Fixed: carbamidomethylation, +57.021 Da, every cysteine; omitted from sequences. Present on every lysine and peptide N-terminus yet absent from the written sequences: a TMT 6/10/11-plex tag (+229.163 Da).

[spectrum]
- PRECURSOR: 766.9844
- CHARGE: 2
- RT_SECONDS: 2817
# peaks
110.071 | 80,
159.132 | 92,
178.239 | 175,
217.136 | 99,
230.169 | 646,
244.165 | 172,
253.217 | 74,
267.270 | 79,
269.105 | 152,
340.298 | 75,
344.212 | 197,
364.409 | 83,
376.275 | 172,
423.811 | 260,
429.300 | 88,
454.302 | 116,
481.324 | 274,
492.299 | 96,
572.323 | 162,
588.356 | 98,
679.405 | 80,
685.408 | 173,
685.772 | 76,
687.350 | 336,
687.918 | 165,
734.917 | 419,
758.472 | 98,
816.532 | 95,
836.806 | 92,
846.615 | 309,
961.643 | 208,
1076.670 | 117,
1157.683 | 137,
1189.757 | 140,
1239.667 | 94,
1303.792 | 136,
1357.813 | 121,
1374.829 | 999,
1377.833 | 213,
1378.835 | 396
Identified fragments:
376.275	y1
846.615	y3
961.643	y4
481.324	y4²⁺
1076.670	y5
572.323	b3
687.350	b4
1157.683	b6
429.300	a2
758.472	precursor-NH3²⁺
230.169	tag ion
Top hit: INDDLKK (75%); alternatively NIDDLKK (5%)
Two adjacent residues could be the other way round.
Neutral mass: 1531.954 Da

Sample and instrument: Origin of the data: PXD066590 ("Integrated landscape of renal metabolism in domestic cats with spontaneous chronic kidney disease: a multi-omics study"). Taxon: Felis catus. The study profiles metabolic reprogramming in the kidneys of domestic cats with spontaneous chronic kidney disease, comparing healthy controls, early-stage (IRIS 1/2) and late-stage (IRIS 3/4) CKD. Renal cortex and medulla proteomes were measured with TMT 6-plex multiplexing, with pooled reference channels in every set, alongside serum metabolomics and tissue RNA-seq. Sample conditions: material: kidney cortex. Digest: trypsin. MS/MS acquired on Orbitrap Fusion Lumos.